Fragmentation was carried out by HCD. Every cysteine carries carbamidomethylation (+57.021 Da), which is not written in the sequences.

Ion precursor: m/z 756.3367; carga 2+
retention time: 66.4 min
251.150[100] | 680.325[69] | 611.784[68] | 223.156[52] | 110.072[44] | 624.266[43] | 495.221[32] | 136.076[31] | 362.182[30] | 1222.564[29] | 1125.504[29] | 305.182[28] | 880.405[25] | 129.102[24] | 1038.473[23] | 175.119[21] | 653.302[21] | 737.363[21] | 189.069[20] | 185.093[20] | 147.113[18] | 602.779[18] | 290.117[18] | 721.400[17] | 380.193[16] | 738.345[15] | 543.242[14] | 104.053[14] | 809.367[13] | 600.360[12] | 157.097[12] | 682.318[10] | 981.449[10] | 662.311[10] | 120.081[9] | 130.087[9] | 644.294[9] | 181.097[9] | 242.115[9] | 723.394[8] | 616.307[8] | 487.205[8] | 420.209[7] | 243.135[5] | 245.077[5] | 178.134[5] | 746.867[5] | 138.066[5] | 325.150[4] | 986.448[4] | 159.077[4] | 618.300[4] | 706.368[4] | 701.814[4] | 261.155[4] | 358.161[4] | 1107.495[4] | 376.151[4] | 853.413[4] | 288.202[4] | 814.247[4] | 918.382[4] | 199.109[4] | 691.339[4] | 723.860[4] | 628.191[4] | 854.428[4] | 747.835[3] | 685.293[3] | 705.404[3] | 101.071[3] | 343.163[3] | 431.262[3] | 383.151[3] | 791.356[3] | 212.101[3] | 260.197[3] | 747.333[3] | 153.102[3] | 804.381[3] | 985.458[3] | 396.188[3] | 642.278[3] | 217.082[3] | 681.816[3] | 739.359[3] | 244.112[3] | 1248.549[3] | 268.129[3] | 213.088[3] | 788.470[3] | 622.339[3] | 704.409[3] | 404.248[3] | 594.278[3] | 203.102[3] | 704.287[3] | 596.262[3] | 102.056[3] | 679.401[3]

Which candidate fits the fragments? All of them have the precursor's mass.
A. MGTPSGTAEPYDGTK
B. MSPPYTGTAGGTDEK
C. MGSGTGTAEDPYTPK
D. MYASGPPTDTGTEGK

A

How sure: 99%
Labelled peaks: y6 680.325 | y12²⁺ 611.784 | Y immonium 136.076 | y12 1222.564 | y11 1125.504 | y3 305.182 | y8 880.405 | y1-H2O 129.102 | y10 1038.473 | y13-H2O²⁺ 653.302 | b2 189.069 | int PS 185.093 | y1 147.113 | y12-H2O²⁺ 602.779 | b3 290.117 | int PSGTAE 543.242 | M immonium 104.053 | y7 809.367 | int PS-CO 157.097 | y9 981.449 | y13²⁺ 662.311 | y1-NH3 130.087 | int TP-H2O 181.097 | int PSG 242.115 | y4 420.209 | int GT 159.077 | y11-H2O 1107.495 | int PYD 376.151 | int TP 199.109 | p-H2O²⁺ iso1 747.835 | b8-H2O 685.293 | int GTPS 343.163 | y7-H2O 791.356 | p-H2O²⁺ 747.333 | y14-H2O²⁺ 681.816 | E immonium 102.056